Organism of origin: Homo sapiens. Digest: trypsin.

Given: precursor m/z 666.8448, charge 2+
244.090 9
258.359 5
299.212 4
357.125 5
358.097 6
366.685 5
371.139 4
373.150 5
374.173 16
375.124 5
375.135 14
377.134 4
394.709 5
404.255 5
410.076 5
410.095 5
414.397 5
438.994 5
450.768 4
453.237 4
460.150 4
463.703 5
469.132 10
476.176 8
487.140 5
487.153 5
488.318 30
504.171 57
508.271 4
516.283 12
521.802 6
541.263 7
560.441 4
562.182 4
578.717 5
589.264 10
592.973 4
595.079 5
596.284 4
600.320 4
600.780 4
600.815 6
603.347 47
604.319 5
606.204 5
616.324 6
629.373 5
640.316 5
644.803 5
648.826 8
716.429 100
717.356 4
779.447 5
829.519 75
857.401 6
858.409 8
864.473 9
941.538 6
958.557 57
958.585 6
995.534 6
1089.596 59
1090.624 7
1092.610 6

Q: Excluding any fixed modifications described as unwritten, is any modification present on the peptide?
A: No modification to report.

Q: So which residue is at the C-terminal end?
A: Arginine, symbol R.

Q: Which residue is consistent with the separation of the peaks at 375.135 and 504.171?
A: The two peaks differ by 129.036; this matches glutamate (E), residue mass 129.043.

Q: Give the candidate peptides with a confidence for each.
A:
1. DQMEILDSLIR: 99%

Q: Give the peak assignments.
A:
y6: 716.43
y7: 829.52
y9: 1089.60
y8: 958.56
b4: 504.17
y5: 603.35
y4: 488.32
internal MEI: 374.17
b3: 375.14
b2: 244.09
y10-NH3++: 600.82
y8-NH3: 941.54
b4-NH3: 487.15
b3-H2O: 357.13
y10-H2O++: 600.32

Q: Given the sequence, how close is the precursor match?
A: Error -0.3 ppm vs. calculated m/z 666.8450.